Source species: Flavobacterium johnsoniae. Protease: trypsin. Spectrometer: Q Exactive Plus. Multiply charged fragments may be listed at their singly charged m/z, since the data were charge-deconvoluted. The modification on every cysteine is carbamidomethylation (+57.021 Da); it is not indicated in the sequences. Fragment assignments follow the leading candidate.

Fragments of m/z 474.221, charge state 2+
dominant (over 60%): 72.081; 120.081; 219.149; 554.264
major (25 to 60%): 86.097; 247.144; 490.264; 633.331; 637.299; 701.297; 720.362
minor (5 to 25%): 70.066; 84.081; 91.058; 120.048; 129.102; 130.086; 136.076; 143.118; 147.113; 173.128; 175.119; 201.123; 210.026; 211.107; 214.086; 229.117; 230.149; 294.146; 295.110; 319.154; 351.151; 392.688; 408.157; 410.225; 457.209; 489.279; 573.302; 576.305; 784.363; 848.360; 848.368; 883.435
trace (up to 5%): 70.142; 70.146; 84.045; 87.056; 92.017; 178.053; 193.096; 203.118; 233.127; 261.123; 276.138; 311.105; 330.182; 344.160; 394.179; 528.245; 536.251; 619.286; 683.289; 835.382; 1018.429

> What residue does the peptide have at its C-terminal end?
Lysine (K)

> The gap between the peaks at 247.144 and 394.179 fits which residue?
Gap: 147.035 | Match: methionine (M) with oxidation | Residue mass: 147.035

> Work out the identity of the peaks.
147.113 y1 | 294.146 y2 | 457.209 y3 | 554.264 y4 | 701.297 y5 | 351.151 y5²⁺ | 848.368 y6 | 247.144 b2 | 394.179 b3 | 129.102 y1-H2O | 130.086 y1-NH3 | 230.149 y2-CH4SO | 276.138 y2-H2O | 490.264 y4-CH4SO | 536.251 y4-H2O | 637.299 y5-CH4SO | 319.154 y5-CH4SO²⁺ | 784.363 y6-CH4SO | 330.182 b3-CH4SO | 219.149 a2 | 233.127 PY-CO internal | 261.123 PY internal | 295.110 FM[Oxidation] internal | 311.105 YM[Oxidation] internal | 408.157 M[Oxidation]PY internal | 70.066 Imm-P | 72.081 Imm-V | 84.081 Imm-K-NH3 | 120.081 Imm-F | 136.076 Imm-Y

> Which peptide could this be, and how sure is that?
{"VFM[Oxidation]PYM[Oxidation]K": "99%"}

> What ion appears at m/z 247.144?
Identity of m/z 247.144: b2 - the first 2 residues (VF), charge 1+.